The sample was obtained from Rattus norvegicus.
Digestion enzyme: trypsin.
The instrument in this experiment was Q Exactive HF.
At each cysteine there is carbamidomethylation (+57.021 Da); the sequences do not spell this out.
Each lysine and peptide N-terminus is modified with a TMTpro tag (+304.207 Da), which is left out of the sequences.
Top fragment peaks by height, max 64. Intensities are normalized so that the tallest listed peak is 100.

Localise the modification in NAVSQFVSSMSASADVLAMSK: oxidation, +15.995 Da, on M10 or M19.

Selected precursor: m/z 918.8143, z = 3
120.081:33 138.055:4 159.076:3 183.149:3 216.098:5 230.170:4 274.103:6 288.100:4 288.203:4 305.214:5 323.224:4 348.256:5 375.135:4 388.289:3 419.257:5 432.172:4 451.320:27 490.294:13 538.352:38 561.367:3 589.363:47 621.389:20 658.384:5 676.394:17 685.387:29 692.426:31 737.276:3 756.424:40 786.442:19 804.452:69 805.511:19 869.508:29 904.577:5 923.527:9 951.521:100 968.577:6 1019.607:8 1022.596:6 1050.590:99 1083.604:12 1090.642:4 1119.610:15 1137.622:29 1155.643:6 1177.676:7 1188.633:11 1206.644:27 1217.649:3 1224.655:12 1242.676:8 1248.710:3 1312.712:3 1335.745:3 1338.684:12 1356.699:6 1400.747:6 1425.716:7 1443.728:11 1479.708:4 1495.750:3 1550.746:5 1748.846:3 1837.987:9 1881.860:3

Compatible with y3 at 685.387, y4 at 756.424 and y5 at 869.508: M19. Not compatible: M10. The modification is located at M19, i.e. NAVSQFVSSMSASADVLAM(ox)SK.

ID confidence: 0.99
Fragment assignments:
451.32  y1
538.35  y2
685.39  y3
756.42  y4
869.51  y5
968.58  y6
1083.60  y7
1312.71  y10
419.26  b1
490.29  b2
589.36  b3
676.39  b4
804.45  b5
951.52  b6
1050.59  b7
1137.62  b8
1224.66  b9
621.39  y3-CH4SO
692.43  y4-CH4SO
805.51  y5-CH4SO
904.58  y6-CH4SO
1019.61  y7-CH4SO
1090.64  y8-CH4SO
1177.68  y9-CH4SO
1248.71  y10-CH4SO
1335.75  y11-CH4SO
658.38  b4-H2O
786.44  b5-H2O
1119.61  b8-H2O
1206.64  b9-H2O
1495.75  b12-H2O
561.37  a3
923.53  a6
1022.60  a7
159.08  int SA
216.10  int SQ
274.10  int SAD
120.08  imm. F
305.21  whole tag